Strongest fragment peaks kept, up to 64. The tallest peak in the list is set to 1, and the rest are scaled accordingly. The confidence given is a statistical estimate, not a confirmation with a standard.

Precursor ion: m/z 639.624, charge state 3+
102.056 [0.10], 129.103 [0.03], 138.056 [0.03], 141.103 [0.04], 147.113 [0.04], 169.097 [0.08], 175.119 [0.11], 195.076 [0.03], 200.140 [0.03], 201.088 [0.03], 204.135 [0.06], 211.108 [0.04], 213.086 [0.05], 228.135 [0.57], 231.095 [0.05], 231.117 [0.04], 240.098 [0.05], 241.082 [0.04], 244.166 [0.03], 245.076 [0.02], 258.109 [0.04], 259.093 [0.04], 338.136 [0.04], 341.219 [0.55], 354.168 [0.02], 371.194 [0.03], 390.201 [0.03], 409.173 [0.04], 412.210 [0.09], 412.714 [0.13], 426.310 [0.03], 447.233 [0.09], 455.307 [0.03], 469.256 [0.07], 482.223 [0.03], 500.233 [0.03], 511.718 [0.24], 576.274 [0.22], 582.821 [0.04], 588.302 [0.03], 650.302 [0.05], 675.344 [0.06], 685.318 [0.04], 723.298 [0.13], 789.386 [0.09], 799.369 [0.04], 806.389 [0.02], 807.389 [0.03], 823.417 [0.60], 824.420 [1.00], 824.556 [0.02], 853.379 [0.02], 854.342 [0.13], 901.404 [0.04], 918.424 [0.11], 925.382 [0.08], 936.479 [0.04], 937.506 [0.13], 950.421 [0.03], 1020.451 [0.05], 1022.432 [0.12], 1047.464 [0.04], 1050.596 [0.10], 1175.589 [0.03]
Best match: QEIEQGNAEENVENASR
Assignment confidence: 0.99
Modifications: none | Formula: C75H121N25O34 | Calculated monoisotopic mass: 1915.8508 Da | Backbone bonds with an ion: 11 of 16 | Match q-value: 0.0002 | From protein: Zinc finger protein 407 (ZNF407, A0A8V0XA53) | Residues: 976-992 | Taxon: Gallus gallus | Observed mass: 1915.850 Da
Peak assignments:
m/z 102.056: imm E
m/z 175.119: y1
m/z 240.098: b2-H2O
m/z 241.082: b2-NH3
m/z 258.109: b2
m/z 354.168: b3-NH3
m/z 371.194: b3
m/z 447.233: y4
m/z 482.223: b4-H2O
m/z 500.233: b4
m/z 576.274: y5
m/z 675.344: y6
m/z 685.318: b6
m/z 789.386: y7
m/z 853.379: b8-NH3
m/z 901.404: y8-NH3
m/z 918.424: y8
m/z 1047.464: y9

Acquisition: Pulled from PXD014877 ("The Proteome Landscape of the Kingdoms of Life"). For digestion, trypsin was used. Tandem mass spectra were obtained on Q Exactive by means of HCD fragmentation.